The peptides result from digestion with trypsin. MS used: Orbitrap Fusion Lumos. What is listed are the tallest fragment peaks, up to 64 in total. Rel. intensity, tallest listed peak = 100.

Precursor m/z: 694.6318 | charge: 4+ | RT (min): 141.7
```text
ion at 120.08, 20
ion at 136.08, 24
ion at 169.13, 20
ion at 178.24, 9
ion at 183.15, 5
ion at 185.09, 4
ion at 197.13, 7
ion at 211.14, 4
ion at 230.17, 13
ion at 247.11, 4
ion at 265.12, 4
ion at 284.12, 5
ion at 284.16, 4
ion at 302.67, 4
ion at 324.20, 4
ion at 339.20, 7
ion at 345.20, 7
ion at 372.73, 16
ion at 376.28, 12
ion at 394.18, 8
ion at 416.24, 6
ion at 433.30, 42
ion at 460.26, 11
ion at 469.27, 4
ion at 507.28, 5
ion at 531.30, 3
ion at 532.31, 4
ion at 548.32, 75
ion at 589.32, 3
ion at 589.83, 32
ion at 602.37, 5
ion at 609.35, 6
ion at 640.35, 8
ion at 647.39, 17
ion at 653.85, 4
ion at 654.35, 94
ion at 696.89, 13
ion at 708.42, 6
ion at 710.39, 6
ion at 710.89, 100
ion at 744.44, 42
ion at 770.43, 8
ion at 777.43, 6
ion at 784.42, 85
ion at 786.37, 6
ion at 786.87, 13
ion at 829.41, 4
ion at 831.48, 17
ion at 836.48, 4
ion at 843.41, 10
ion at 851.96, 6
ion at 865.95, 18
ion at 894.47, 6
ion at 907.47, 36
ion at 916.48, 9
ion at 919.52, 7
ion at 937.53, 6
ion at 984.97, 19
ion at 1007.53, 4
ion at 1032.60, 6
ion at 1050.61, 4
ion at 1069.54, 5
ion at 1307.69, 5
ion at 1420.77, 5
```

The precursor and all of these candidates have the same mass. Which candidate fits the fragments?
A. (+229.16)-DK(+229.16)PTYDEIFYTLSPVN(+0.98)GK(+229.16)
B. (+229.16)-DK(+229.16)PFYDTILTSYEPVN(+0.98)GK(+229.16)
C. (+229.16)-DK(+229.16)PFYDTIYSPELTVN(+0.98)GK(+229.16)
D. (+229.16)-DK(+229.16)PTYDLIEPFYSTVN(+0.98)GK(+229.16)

The peptide is (+229.16)-DK(+229.16)PTYDEIFYTLSPVN(+0.98)GK(+229.16) (A).

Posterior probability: 0.99
Assignments: [(120.08, "immonium F"), (136.08, "immonium Y"), (169.13, "internal-PV-CO"), (185.09, "internal-SP"), (197.13, "internal-PV"), (230.17, "cleaved tag"), (247.11, "internal-TY-H2O"), (265.12, "internal-TY"), (284.16, "internal-SPV"), (324.20, "y4 2+"), (345.20, "b1"), (372.73, "y5 2+"), (376.28, "y1"), (416.24, "y6 2+"), (433.30, "y2"), (531.30, "y3-NH3"), (532.31, "b5 2+"), (548.32, "y3"), (589.83, "b6 2+"), (647.39, "y4"), (654.35, "b7 2+"), (710.89, "b8 2+"), (744.44, "y5"), (784.42, "b9 2+"), (831.48, "y6"), (865.95, "b10 2+"), (907.47, "b11-H2O 2+"), (916.48, "b11 2+"), (1007.53, "b13-H2O 2+"), (1307.69, "b7"), (1420.77, "b8")]